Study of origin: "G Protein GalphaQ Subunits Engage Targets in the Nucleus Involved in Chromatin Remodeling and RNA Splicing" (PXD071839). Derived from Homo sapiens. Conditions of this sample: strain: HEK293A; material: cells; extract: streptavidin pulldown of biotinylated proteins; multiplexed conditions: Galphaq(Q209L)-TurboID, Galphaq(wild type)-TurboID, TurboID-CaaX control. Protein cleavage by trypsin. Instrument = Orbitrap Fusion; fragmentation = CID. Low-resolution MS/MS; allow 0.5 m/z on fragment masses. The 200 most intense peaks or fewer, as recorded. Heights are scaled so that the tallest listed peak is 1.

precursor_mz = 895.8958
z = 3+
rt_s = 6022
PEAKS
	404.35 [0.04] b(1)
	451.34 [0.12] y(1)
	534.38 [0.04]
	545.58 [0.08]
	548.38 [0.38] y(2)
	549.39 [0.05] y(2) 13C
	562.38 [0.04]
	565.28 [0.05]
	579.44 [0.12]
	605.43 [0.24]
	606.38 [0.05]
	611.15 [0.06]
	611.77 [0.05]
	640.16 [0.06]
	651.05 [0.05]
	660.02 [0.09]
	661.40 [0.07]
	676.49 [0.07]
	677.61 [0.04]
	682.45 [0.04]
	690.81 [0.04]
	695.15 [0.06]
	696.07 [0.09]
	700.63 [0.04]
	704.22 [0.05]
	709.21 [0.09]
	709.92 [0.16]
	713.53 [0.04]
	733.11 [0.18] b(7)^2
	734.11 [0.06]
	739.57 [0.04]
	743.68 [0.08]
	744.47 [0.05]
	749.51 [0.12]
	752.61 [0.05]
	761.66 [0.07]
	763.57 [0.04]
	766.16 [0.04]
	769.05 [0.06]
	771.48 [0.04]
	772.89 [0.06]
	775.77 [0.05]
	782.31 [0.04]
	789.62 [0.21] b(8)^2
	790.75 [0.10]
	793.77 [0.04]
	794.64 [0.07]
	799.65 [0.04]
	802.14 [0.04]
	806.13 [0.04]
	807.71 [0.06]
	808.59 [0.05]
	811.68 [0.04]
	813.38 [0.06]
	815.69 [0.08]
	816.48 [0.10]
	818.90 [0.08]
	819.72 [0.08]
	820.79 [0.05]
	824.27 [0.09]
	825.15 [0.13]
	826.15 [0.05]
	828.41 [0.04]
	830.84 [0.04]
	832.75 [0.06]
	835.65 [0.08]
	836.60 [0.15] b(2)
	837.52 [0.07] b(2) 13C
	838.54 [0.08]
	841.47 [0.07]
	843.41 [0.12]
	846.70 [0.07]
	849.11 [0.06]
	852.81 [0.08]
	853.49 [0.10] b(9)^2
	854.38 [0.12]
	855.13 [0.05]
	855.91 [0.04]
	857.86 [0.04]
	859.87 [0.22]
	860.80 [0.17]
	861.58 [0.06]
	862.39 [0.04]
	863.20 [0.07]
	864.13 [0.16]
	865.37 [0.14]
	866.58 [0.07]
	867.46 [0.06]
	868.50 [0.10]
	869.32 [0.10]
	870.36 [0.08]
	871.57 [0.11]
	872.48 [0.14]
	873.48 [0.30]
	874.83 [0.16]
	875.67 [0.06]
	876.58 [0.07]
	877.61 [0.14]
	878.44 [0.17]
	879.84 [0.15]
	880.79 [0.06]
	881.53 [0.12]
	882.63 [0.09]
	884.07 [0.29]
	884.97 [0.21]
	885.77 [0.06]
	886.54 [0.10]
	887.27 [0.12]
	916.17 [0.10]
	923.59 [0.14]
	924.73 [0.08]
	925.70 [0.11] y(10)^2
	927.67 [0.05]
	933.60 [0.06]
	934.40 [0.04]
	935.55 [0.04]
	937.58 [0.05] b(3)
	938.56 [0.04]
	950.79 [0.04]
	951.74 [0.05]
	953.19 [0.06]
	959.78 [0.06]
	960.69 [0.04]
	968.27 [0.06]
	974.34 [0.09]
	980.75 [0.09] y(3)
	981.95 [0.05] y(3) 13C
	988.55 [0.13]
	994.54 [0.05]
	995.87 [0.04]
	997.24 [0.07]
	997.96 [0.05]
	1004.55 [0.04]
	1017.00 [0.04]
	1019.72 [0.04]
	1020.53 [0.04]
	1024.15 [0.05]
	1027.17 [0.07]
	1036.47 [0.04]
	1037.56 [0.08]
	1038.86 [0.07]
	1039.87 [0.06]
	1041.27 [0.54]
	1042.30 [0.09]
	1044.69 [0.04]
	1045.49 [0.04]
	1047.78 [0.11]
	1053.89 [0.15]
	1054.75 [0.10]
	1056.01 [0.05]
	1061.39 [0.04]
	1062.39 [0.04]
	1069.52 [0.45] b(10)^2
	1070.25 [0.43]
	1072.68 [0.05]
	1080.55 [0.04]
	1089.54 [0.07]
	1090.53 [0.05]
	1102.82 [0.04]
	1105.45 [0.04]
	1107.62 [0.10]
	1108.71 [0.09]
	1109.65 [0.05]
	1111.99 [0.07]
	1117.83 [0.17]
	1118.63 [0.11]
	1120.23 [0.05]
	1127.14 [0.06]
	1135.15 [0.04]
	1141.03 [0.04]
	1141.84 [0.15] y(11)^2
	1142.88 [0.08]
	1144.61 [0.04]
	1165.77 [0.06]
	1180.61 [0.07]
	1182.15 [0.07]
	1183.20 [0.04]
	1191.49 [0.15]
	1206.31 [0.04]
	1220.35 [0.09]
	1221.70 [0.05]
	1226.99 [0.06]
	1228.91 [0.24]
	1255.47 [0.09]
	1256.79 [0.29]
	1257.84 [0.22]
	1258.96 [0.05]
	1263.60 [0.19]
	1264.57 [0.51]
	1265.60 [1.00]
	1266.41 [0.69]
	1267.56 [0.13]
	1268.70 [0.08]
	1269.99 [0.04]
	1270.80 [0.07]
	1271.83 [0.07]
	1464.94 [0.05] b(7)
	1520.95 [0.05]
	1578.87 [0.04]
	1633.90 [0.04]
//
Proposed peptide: (tmtpro)-VK(tmtpro)TPEM(cam)IIQK(tmtpro)PK(tmtpro), 0.25 / (tmtpro)-VK(tmtpro)TPE(cam)MIIQK(tmtpro)PK(tmtpro), 0.10 / something else, 0.65
Measured neutral mass: 2684.666 Da